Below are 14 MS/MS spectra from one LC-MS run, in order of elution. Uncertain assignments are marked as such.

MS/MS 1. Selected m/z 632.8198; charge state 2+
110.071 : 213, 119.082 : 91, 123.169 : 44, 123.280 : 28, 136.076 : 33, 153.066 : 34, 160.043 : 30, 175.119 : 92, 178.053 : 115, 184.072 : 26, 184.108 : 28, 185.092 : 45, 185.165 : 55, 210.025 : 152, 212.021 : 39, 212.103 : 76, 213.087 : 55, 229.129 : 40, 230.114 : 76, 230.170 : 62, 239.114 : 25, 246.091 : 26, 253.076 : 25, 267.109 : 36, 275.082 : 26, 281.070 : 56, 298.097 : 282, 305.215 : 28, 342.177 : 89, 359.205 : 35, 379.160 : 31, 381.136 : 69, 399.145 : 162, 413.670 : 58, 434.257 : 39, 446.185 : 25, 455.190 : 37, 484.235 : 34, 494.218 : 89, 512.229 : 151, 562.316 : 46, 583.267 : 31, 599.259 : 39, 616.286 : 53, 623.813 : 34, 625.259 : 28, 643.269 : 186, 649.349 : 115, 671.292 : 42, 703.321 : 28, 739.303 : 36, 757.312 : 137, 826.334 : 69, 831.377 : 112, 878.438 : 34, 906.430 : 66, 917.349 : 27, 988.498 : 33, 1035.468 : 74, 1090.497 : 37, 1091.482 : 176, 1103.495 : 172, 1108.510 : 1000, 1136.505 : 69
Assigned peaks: 175.119 y1 +R, 359.205 y3 +PS, 616.286 y5 +PC[Carbamidomethyl], 703.321 y6 +S, 831.377 y7 +Q, 434.257 b1 +[TMTpro]-E, 562.316 b2 +Q, 649.349 b3 +S, 906.430 b5 +PC[Carbamidomethyl], 342.177 y3-NH3, 599.259 y5-NH3, 878.438 a5, 623.813 parent-H2O²⁺, 305.215 intact tag
Matches:
1. [TMTpro]-EQSPC[Carbamidomethyl]PSR | very likely, 90%
Mods: a TMTpro tag on the N-terminus and carbamidomethylation on C5
Molecular formula: C45[13C]7H86N14[15N]2O18S
Precursor mass error: +3.8 ppm
Explained intensity: 15%

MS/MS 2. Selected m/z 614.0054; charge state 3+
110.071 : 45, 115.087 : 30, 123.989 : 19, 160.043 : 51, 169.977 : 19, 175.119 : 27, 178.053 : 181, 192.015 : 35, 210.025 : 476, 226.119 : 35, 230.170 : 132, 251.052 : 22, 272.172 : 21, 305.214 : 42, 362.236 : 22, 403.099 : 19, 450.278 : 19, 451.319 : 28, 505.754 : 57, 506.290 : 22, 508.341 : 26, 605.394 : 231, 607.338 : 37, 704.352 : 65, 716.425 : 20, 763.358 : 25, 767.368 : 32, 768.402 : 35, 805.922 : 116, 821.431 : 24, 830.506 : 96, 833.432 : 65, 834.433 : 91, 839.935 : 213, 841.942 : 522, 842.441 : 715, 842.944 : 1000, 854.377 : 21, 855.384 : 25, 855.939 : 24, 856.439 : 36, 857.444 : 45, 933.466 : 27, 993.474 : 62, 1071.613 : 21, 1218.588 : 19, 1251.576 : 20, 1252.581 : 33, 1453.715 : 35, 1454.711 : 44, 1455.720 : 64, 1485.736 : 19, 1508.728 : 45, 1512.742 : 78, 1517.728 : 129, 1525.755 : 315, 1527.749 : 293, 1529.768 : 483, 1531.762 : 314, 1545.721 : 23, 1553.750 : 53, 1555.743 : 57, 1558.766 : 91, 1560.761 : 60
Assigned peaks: 451.319 y1 +K[TMTpro], 508.341 y2 +G, 605.394 y3 +P, 830.506 y5 +PQ, 362.236 b1 +[TMTpro]-G, 506.290 b3 +GS, 607.338 b4 +T, 767.368 b5 +C[Carbamidomethyl], 505.754 b7²⁺ +SR, 716.425 y4-NH3, 993.474 b7-NH3, 1218.588 b9-NH3, 305.214 intact tag
Matches:
1. [TMTpro]-GGSTC[Carbamidomethyl]SRPQPGK[TMTpro] | very likely, 90%
Mods: a TMTpro tag on the N-terminus, carbamidomethylation on C5 and a TMTpro tag on K12
Molecular formula: C64[13C]14H132N20[15N]4O24S
Precursor mass error: +1.4 ppm
Explained intensity: 10%

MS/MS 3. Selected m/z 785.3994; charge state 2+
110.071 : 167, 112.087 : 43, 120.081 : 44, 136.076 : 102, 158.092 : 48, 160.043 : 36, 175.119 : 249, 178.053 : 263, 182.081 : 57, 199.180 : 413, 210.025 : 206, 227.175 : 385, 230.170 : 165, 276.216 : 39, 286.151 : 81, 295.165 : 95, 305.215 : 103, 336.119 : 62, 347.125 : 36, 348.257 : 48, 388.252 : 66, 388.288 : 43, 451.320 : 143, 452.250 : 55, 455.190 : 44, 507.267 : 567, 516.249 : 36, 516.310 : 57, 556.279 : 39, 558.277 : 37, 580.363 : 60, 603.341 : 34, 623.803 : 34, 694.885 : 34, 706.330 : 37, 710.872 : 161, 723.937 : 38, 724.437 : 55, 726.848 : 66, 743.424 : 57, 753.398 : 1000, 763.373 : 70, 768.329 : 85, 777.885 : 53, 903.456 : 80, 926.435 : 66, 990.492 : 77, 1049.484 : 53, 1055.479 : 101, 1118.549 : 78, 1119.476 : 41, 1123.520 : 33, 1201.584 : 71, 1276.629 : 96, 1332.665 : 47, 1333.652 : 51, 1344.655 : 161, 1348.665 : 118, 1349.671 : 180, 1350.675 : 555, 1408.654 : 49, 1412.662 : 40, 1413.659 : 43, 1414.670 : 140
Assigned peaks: 451.320 y1 +K[TMTpro], 580.363 y2 +E, 743.424 y3 +Y, 903.456 y4 +C[Carbamidomethyl], 990.492 y5 +S, 1118.549 y6 +Q, 452.250 b1 +[TMTpro]-M[Oxidation], 1119.476 b6, 516.310 b2-CH4SO, 603.341 b3-CH4SO, 763.373 b4-CH4SO, 926.435 b5-CH4SO, 1055.479 b6-CH4SO, 753.398 parent-CH4SO²⁺, 136.076 imm(Y), 305.215 intact tag
Matches:
1. [TMTpro]-M[Oxidation]QSC[Carbamidomethyl]YEK[TMTpro] | very likely, 90%
Mods: a TMTpro tag on the N-terminus, oxidation on M1, carbamidomethylation on C4 and a TMTpro tag on K7
Molecular formula: C54[13C]14H110N12[15N]4O21S2
Precursor mass error: +1.2 ppm
Explained intensity: 28%

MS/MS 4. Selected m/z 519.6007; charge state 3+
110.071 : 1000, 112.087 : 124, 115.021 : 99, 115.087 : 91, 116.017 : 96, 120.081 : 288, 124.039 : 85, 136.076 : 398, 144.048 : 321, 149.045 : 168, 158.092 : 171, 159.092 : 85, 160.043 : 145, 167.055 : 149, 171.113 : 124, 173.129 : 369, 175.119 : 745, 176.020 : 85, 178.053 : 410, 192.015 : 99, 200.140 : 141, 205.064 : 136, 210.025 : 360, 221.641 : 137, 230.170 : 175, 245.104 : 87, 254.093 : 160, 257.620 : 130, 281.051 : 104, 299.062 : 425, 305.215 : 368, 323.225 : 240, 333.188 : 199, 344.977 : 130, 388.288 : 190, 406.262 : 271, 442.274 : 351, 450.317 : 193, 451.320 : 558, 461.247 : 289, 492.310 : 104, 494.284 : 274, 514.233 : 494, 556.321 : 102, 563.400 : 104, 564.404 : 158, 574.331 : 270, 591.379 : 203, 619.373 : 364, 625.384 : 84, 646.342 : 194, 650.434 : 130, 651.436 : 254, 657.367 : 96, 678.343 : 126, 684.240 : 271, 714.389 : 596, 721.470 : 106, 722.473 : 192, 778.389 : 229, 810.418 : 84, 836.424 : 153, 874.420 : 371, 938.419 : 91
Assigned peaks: 175.119 y1 +R, 333.188 y3 +GT, 461.247 y4 +Q, 574.331 y5 +I, 778.389 y7 +GM[Oxidation], 938.419 y8 +C[Carbamidomethyl], 406.262 b1 +[TMTpro]-T, 619.373 b3 +NV, 836.424 b5 +C[Carbamidomethyl]G, 158.092 y1-NH3, 556.321 y5-H2O, 657.367 y6-CH4SO, 714.389 y7-CH4SO, 874.420 y8-CH4SO, 492.310 a2, 591.379 a3, 112.087 imm(R-NH3), 305.215 intact tag
Matches:
1. [TMTpro]-TNVC[Carbamidomethyl]GM[Oxidation]IQGTR | near certain, 99%
Mods: a TMTpro tag on the N-terminus, carbamidomethylation on C4 and oxidation on M6
Molecular formula: C56[13C]7H110N18[15N]2O21S2
Precursor mass error: +2.0 ppm
Explained intensity: 32%

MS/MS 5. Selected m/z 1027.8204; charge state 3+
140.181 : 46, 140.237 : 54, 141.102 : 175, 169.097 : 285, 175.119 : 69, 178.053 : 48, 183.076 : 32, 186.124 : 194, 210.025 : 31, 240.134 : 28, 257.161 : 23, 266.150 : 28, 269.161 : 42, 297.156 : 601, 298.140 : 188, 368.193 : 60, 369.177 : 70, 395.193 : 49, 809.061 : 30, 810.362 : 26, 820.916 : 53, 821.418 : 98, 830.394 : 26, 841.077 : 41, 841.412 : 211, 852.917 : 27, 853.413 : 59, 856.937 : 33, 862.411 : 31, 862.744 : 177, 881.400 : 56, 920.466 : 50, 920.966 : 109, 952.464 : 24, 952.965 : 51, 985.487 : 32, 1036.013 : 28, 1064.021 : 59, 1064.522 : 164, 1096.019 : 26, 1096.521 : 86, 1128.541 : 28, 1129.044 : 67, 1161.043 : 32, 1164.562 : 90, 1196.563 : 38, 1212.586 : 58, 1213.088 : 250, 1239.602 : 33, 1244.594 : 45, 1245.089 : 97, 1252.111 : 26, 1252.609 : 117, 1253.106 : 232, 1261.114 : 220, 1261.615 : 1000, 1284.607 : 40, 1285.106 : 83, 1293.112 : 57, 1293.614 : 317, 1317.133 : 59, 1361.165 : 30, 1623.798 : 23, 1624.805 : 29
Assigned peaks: 175.119 y1 +R, 852.917 y17²⁺, 952.464 y20²⁺ +GAA, 1096.019 y23²⁺ +GTE, 1244.594 y26²⁺ +PAE, 1293.112 y27²⁺ +P, 298.140 b3 +[Acetyl]-SAP, 369.177 b4 +A, 820.916 y17-CH4SO²⁺, 920.466 y20-CH4SO²⁺, 1064.021 y23-CH4SO²⁺, 1212.586 y26-CH4SO²⁺, 1261.114 y27-CH4SO²⁺, 1284.607 y27-NH3²⁺, 183.076 b2-H2O, 821.418 y17-CH4SO²⁺ 13C, 920.966 y20-CH4SO²⁺ 13C, 952.965 y20²⁺ 13C, 1245.089 y26²⁺ 13C, 1285.106 y27-NH3²⁺ 13C
Matches:
1. [Acetyl]-SAPAQPPAEGTEGAAPGGGPPGPPPNM[Oxidation]TSNRR | very likely, 85%
2. anything else | long shot, 15%
Mods: acetylation on the N-terminus and oxidation on M27
Molecular formula: C128H201N41O46S
Precursor mass error: +0.8 ppm
Explained intensity: 22%

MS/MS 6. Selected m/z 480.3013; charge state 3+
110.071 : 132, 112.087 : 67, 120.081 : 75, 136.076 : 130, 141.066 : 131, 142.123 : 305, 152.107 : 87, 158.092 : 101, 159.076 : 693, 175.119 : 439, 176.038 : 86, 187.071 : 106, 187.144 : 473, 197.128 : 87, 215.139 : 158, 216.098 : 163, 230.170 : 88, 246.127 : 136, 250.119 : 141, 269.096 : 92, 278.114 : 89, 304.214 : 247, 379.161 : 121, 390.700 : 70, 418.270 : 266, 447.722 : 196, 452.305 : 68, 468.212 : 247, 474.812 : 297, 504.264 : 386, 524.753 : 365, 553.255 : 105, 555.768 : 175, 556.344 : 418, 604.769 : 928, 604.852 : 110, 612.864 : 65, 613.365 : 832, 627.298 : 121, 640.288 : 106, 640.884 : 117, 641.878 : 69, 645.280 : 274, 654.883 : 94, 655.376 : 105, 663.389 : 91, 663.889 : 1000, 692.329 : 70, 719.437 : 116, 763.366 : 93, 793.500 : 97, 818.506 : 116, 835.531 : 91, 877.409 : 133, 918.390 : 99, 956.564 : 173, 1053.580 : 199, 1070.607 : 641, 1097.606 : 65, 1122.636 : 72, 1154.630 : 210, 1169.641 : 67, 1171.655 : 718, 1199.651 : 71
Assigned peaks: 175.119 y1 +R, 304.214 y2²⁺ +K[TMTpro], 474.812 y5²⁺ +VLE, 158.092 y1-NH3, 719.437 y3-NH3, 112.087 imm(R-NH3)
Matches:
1. [TMTpro]-EGVLEK[TMTpro]R | toss-up, 50%
2. [TMTpro]-EGLVEK[TMTpro]R | long shot, 35%
These differ by one swap of neighbours.

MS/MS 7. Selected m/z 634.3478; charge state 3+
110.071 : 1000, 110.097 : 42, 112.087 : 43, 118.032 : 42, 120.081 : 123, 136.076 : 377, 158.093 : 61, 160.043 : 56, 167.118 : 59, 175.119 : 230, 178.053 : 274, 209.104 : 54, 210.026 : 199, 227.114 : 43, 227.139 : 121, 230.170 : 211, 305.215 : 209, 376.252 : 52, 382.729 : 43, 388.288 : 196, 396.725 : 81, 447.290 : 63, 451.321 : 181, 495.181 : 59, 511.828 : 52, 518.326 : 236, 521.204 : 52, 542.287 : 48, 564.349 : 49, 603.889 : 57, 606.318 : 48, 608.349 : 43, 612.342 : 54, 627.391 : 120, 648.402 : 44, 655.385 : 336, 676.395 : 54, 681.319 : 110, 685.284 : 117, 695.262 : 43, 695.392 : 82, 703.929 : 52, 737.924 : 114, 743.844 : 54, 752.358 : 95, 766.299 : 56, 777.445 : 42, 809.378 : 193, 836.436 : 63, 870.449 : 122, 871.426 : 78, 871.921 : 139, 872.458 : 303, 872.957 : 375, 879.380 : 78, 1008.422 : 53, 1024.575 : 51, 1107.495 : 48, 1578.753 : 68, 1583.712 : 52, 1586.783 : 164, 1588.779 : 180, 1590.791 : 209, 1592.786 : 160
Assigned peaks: 175.119 y1 +R, 495.181 y3 +C[Carbamidomethyl]C[Carbamidomethyl], 695.262 y5 +AE, 766.299 y6 +A, 879.380 y7 +L, 1008.422 y8 +E, 1107.495 y9 +V, 511.828 b4²⁺, 603.889 b6²⁺ +LA, 703.929 b8²⁺ +AE, 158.093 y1-NH3, 112.087 imm(R-NH3), 305.215 intact tag
Matches:
1. [TMTpro]-GK[TMTpro]VELAAEC[Carbamidomethyl]C[Carbamidomethyl]R | very likely, 90%
Mods: a TMTpro tag on the N-terminus, a TMTpro tag on K2, carbamidomethylation on C9 and carbamidomethylation on C10
Molecular formula: C67[13C]14H139N19[15N]4O24S2
Precursor mass error: +3.1 ppm
Explained intensity: 13%

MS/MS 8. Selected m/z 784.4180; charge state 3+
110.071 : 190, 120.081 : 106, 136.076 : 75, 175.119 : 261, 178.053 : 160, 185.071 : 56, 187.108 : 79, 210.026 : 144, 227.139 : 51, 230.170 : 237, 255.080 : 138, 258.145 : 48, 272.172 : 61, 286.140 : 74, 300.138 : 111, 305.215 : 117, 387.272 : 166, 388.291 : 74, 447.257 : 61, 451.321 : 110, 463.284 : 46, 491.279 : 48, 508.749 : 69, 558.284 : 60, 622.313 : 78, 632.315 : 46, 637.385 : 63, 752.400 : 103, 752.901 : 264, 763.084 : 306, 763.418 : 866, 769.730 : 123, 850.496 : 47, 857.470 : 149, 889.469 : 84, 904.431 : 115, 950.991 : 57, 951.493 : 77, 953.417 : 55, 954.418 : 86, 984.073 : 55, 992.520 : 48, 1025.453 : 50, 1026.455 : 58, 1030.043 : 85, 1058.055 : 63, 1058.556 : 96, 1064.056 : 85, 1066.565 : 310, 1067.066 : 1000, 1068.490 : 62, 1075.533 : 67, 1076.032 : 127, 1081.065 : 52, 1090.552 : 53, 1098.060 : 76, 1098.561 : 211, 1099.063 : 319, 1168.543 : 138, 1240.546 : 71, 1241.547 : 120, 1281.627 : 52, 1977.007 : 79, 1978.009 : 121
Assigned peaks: 175.119 y1 +R, 387.272 y3 +VL, 904.431 y8, 1168.543 y10 +TY, 1281.627 y11 +I, 857.470 y12²⁺ +K[TMTpro], 491.279 b2 +[TMTpro]-GE, 632.315 y11-H2O²⁺, 463.284 a2, 763.084 parent-CH4SO³⁺, 136.076 imm(Y), 305.215 intact tag
Matches:
1. [TMTpro]-GEM[Oxidation]K[TMTpro]ITYGQC[Carbamidomethyl]GDVLR | very likely, 90%
Mods: a TMTpro tag on the N-terminus, oxidation on M3, a TMTpro tag on K4 and carbamidomethylation on C10
Molecular formula: C88[13C]14H169N23[15N]4O31S2
Precursor mass error: +2.2 ppm
Explained intensity: 18%

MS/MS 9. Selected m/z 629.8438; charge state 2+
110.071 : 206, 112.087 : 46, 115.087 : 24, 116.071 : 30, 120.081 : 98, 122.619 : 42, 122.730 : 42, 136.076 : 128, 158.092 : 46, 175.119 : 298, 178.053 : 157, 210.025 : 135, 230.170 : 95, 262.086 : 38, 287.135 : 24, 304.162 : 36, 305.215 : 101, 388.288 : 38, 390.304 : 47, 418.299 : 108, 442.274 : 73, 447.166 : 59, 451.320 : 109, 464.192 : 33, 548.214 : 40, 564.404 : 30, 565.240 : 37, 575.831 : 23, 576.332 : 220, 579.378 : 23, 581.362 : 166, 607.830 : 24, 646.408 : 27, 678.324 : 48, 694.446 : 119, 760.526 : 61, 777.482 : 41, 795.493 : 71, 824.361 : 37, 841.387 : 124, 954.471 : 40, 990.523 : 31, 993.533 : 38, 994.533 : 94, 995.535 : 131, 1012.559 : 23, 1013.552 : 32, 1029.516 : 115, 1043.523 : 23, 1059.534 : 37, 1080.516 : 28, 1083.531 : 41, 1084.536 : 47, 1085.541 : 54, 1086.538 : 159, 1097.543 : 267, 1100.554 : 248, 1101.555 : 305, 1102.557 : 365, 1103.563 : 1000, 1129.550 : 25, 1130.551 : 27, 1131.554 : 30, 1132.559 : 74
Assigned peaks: 175.119 y1 +R, 304.162 y2 +E, 464.192 y3 +C[Carbamidomethyl], 565.240 y4 +T, 678.324 y5 +L, 841.387 y6 +Y, 418.299 b1 +[TMTpro]-L, 581.362 b2 +Y, 694.446 b3 +L, 795.493 b4 +T, 158.092 y1-NH3, 287.135 y2-NH3, 447.166 y3-NH3, 548.214 y4-NH3, 824.361 y6-NH3, 777.482 b4-H2O, 390.304 a1, 112.087 imm(R-NH3), 136.076 imm(Y), 305.215 intact tag
Matches:
1. [TMTpro]-LYLTC[Carbamidomethyl]ER | near certain, 99%
Mods: a TMTpro tag on the N-terminus and carbamidomethylation on C5
Molecular formula: C49[13C]7H92N12[15N]2O16S
Precursor mass error: +1.5 ppm
Explained intensity: 25%

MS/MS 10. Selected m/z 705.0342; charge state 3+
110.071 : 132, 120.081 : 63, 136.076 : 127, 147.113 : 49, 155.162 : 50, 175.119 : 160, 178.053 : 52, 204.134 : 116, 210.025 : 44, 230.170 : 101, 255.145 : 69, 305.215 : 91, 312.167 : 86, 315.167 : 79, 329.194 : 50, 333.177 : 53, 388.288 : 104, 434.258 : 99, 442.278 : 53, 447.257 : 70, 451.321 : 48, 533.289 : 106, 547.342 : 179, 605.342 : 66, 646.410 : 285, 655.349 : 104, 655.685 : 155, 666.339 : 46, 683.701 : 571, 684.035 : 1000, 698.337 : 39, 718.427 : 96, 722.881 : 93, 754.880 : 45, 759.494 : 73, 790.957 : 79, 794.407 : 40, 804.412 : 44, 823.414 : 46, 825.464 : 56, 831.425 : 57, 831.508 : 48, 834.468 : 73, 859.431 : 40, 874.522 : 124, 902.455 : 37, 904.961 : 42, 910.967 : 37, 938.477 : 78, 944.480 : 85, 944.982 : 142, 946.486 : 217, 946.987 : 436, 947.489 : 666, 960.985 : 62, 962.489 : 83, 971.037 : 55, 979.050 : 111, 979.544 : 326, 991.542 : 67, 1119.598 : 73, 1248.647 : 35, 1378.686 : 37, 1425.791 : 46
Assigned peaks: 175.119 y1 +R, 329.194 y3 +GP, 442.278 y4 +L, 605.342 y5 +Y, 718.427 y6 +L, 831.508 y7 +I, 991.542 y8 +C[Carbamidomethyl], 1119.598 y9 +Q, 1248.647 y10 +E, 831.425 y13²⁺ +QRE, 698.337 b8²⁺, 754.880 b9²⁺ +L, 255.145 y2-NH3, 312.167 y3-NH3, 960.985 b13-H2O²⁺, 683.701 parent-CH4SO³⁺, 136.076 imm(Y), 305.215 intact tag, 684.035 parent-CH4SO³⁺ 13C
Matches:
1. [TMTpro]-M[Oxidation]QREEQC[Carbamidomethyl]ILYLGPR | very likely, 90%
Mods: a TMTpro tag on the N-terminus, oxidation on M1 and carbamidomethylation on C7
Molecular formula: C84[13C]7H150N24[15N]2O27S2
Precursor mass error: +1.3 ppm
Explained intensity: 36%

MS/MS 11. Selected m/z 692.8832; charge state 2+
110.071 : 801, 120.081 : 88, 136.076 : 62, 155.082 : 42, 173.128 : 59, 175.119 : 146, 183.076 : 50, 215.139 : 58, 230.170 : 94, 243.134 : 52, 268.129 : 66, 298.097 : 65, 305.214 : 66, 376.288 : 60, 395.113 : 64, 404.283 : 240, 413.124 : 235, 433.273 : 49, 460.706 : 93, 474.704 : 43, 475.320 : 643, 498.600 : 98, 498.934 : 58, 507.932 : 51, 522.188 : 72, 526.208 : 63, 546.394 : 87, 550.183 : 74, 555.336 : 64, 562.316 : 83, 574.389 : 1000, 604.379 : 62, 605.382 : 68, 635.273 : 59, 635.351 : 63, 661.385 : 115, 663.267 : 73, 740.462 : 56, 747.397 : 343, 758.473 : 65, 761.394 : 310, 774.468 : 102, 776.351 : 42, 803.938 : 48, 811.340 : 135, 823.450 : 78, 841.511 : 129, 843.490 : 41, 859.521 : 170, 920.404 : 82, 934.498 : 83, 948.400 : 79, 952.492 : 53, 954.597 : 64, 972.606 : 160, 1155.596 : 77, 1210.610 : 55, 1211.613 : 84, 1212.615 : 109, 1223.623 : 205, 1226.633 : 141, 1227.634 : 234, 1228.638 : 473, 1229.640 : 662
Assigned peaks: 175.119 y1 +R, 823.450 y6, 952.492 y7 +E, 433.273 b1 +[TMTpro]-Q, 562.316 b2 +E, 661.385 b3 +V, 774.468 b4 +L, 934.498 b5 +C[Carbamidomethyl], 136.076 imm(Y), 305.214 intact tag
Matches:
1. [TMTpro]-QEVLC[Carbamidomethyl]LYR | very likely, 90%
Mods: a TMTpro tag on the N-terminus and carbamidomethylation on C5
Molecular formula: C55[13C]7H102N14[15N]2O17S
Precursor mass error: +1.0 ppm
Explained intensity: 9%

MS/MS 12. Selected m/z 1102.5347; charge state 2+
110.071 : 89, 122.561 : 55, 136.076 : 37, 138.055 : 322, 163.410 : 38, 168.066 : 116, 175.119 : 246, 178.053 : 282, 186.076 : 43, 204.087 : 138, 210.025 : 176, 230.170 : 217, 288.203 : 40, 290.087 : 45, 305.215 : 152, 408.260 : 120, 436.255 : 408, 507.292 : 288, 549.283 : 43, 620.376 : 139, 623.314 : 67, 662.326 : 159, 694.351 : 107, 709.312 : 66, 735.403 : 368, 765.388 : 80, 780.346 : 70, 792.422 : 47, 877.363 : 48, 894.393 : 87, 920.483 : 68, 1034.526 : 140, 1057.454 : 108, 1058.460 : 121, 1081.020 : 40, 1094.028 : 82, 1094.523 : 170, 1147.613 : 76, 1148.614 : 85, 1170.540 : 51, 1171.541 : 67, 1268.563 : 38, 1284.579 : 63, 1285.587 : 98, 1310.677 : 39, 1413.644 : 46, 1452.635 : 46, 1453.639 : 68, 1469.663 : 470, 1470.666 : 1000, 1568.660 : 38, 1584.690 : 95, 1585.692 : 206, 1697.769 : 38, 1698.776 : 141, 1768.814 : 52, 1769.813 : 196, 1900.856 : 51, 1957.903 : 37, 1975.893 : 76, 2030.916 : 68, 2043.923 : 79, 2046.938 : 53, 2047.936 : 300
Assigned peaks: 175.119 y1 +R, 288.203 y2 +L, 549.283 y4 +C[Carbamidomethyl]T, 709.312 y5 +C[Carbamidomethyl], 780.346 y6 +A, 894.393 y7 +N, 1057.454 y8 +Y, 1170.540 y9 +I, 1284.579 y10 +N, 1469.663 y12 +GQ, 1584.690 y13 +D, 1697.769 y14 +L, 1768.814 y15 +A, 436.255 b1 +[TMTpro]-M, 507.292 b2 +A, 620.376 b3 +L, 735.403 b4 +D, 792.422 b5 +G, 920.483 b6 +Q, 1034.526 b7 +N, 1147.613 b8 +I, 1310.677 b9 +Y, 877.363 y7-NH3, 1452.635 y12-NH3, 408.260 a1, 1094.028 parent-NH3²⁺, 136.076 imm(Y), 305.215 intact tag, 1058.460 y8 13C, 1094.523 parent-NH3²⁺ 13C, 1148.614 b8 13C, 1171.541 y9 13C, 1285.587 y10 13C, 1453.639 y12-NH3 13C
Matches:
1. [TMTpro]-MALDGQNIYNAC[Carbamidomethyl]C[Carbamidomethyl]TLR | near certain, 99%
Mods: a TMTpro tag on the N-terminus, carbamidomethylation on C12 and carbamidomethylation on C13
Molecular formula: C85[13C]7H151N25[15N]2O29S3
Precursor mass error: +1.8 ppm
Explained intensity: 49%

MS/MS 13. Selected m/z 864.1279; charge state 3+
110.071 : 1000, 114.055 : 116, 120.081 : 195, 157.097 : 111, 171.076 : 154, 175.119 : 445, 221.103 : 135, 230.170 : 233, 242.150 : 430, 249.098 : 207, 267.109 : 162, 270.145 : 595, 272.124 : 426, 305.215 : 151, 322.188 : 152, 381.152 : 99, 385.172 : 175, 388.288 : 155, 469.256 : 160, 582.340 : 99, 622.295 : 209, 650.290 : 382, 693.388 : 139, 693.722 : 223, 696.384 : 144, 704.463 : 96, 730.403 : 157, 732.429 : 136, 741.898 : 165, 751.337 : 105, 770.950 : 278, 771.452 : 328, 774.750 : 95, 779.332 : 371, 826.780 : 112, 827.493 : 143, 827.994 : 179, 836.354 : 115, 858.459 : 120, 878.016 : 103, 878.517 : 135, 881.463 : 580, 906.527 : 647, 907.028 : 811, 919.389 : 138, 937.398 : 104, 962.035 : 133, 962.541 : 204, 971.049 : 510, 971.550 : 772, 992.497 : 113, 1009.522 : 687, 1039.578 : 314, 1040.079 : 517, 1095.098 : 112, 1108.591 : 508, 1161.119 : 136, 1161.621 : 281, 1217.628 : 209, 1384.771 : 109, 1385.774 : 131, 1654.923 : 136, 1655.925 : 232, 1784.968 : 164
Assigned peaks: 175.119 y1 +R, 322.188 y2 +F, 469.256 y3 +F, 582.340 y4 +L, 696.384 y5 +N, 881.463 y7 +GQ, 1009.522 y8 +Q, 1108.591 y9 +V, 770.950 y10²⁺ +K[TMTpro], 827.493 y11²⁺ +I, 878.016 y12²⁺ +T, 906.527 y13²⁺ +G, 971.049 y14²⁺ +E, 1039.578 y15²⁺ +H, 1161.119 y17²⁺ +DQ, 114.055 b1 +[Acetyl]-A, 171.076 b2 +G, 270.145 b3 +V, 385.172 b4 +D, 650.290 b6 +QH, 779.332 b7 +E, 836.354 b8 +G, 937.398 b9 +T, 741.898 b11²⁺ +IK[TMTpro], 992.497 y8-NH3, 962.035 y14-H2O²⁺, 962.541 y14-NH3²⁺, 1095.098 y16-NH3²⁺, 919.389 b9-H2O, 242.150 a3, 622.295 a6, 751.337 a7, 858.459 parent-NH3³⁺, 157.097 internal GV, 249.098 internal HE-H2O, 267.109 internal HE, 272.124 internal GVD, 381.152 internal DQH, 704.463 internal GTIK[TMTpro], 110.071 imm(H), 120.081 imm(F), 305.215 intact tag, 771.452 y10²⁺ 13C, 827.994 y11²⁺ 13C, 878.517 y12²⁺ 13C, 907.028 y13²⁺ 13C, 971.550 y14²⁺ 13C, 1040.079 y15²⁺ 13C, 1161.621 y17²⁺ 13C
Matches:
1. [Acetyl]-AGVDQHEGTIK[TMTpro]VQGQNLFFR | near certain, 99%
Mods: acetylation on the N-terminus and a TMTpro tag on K11
Molecular formula: C109[13C]7H181N31[15N]2O34
Precursor mass error: -0.2 ppm
Explained intensity: 86%

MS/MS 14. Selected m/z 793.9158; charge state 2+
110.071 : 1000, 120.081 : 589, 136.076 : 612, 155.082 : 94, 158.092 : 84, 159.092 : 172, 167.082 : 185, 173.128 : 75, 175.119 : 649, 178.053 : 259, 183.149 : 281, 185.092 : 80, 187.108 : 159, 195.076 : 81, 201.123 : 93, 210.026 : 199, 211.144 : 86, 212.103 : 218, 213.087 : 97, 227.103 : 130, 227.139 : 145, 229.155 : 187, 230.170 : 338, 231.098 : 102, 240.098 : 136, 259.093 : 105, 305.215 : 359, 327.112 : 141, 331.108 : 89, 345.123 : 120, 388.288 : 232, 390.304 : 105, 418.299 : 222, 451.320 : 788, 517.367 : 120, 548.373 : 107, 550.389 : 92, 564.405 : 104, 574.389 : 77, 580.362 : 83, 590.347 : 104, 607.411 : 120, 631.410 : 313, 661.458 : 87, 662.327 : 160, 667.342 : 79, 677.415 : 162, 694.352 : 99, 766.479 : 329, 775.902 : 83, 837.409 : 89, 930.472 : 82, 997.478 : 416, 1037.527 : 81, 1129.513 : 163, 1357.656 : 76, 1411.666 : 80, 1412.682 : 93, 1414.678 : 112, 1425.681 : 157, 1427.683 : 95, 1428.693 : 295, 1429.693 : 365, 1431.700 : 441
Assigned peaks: 175.119 y1 +R, 997.478 y8, 590.347 b3 +[TMTpro]-GLD, 837.409 b5 +SC[Carbamidomethyl], 1037.527 b7 +LS, 158.092 y1-NH3, 120.081 imm(F), 305.215 intact tag
Matches:
1. [TMTpro]-GLDSC[Carbamidomethyl]LSFLDR | very likely, 85%
2. anything else | long shot, 15%
Mods: a TMTpro tag on the N-terminus and carbamidomethylation on C5
Molecular formula: C62[13C]7H112N16[15N]2O22S
Precursor mass error: +4.8 ppm
Explained intensity: 18%

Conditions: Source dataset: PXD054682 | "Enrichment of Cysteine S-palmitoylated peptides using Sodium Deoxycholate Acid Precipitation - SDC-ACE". Species listed for the study: Acyrthosiphon pisum and Mus musculus. Experimental condition: material: tissue membrane protein fraction (pooled TMT mix of six tissues); tmt channels: kidney, heart, brain, liver, brown adipose tissue, white adipose tissue (2 replicates each), tissue mixture; extract: SDC-ACE enriched de-palmitoylated peptides; method: TMTpro labelling, high pH RP fractionation, Orbitrap Exploris 480, HCD; fraction: high pH fraction 05. Enzyme: trypsin. MS2 fragmentation method: HCD.